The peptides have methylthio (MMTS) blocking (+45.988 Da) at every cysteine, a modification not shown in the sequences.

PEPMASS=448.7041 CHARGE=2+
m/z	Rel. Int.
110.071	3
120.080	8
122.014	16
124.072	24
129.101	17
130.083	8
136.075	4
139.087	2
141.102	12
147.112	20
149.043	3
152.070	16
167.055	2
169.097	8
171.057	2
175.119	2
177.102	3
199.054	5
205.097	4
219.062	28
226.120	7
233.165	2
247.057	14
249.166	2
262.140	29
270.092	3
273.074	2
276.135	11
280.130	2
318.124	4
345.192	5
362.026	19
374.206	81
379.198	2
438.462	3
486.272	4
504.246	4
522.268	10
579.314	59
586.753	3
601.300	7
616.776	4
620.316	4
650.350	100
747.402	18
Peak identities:
147.11 → y1 +K
262.14 → y2 +D
579.31 → y5 +GFI
650.35 → y6 +A
747.40 → y7 +P
374.21 → y7++
247.06 → b2 +CP
129.10 → y1-H2O
219.06 → a2
141.10 → internal-PA-CO
169.10 → internal-PA
177.10 → internal-GF-CO
205.10 → internal-GF
226.12 → internal-PAG
276.14 → internal-AGF
486.27 → internal-PAGFI
601.30 → internal-PAGFID
120.08 → F immonium
First choice: CPAGFIDK
How sure: very high
Calculated monoisotopic mass: 895.3932 Da
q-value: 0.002
Species: Homo sapiens

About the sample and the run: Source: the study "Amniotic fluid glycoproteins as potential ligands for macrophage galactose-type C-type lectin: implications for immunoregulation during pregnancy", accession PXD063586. The sample was sourced from Homo sapiens. Conditions of this sample: material: amniotic fluid. Digestion was done with trypsin. MS/MS acquired on Orbitrap Exploris 480.